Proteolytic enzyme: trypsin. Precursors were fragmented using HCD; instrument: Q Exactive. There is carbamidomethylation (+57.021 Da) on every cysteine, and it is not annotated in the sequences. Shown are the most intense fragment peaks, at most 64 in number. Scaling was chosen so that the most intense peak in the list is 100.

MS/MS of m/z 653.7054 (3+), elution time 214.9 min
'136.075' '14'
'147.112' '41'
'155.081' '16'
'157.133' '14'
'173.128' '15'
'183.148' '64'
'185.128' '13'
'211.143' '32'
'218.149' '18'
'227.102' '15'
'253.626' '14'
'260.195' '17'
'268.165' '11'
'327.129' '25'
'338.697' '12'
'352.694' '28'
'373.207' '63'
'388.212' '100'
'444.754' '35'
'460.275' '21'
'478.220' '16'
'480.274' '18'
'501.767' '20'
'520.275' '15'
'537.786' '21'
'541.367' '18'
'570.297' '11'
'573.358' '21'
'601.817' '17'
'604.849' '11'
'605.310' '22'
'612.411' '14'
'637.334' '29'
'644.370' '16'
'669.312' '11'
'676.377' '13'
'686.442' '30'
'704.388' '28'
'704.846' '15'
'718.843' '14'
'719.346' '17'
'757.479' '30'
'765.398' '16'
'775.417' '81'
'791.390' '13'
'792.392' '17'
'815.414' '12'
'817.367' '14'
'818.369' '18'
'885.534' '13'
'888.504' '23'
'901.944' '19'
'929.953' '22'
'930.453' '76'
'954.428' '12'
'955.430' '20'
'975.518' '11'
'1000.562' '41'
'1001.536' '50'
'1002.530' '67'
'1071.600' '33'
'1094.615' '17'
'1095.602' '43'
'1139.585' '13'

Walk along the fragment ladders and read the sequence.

Taking the precursor at m/z 653.7054 with its charge of 3+, we get a neutral mass of 1958.094 Da.

y ions, from the C-terminus, starting at water plus a proton (19.018):
y1 147.112: +128.094 = K
y2 260.195: +113.083 = L/I
y4 460.275: +200.080 = a mass that would fit A + E
y5 573.358: +113.083 = L/I
y6 686.442: +113.084 = L/I
y7 757.479: +71.037 = A
y8 885.534: +128.055 = Q
y9 1000.562: +115.028 = D
y10 1071.600: +71.038 = A
From the final y ion to the full peptide (MH+): 887.50 = a stretch that the mass alone does not identify

Stepping through the b ions from the N-terminus, beginning from a proton (1.007):
b 605.310: +604.303 = a stretch that the mass alone does not identify
b 704.388: +99.078 = V
b 775.417: +71.029 = A
b 888.504: +113.087 = L/I

Reading, N- to C-terminus: [gap 604.303]VALADQALL[gap 200.080]LK (unresolved stretches are given as masses). Mass does not tell L from I, so L stands for either.

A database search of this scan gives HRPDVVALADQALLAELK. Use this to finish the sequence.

604.303 Da is HRPDV, whose residues add up to 604.308.
200.080 Da is AE, whose residues add up to 200.080.
Peptide mass: 1958.095 Da (calculated).

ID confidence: very high
Fragment assignments: 147.112 (y1) | 260.195 (y2) | 460.275 (y4) | 573.358 (y5) | 686.442 (y6) | 757.479 (y7) | 885.534 (y8) | 1000.562 (y9) | 1071.600 (y10) | 253.626 (b4++) | 605.310 (b5) | 704.388 (b6) | 352.694 (b6++) | 775.417 (b7) | 388.212 (b7++) | 888.504 (b8) | 444.754 (b8++) | 480.274 (b9++) | 537.786 (b10++) | 601.817 (b11++) | 637.334 (b12++) | 373.207 (b3-H2O) | 157.133 (int. AL-CO) | 185.128 (int. AL)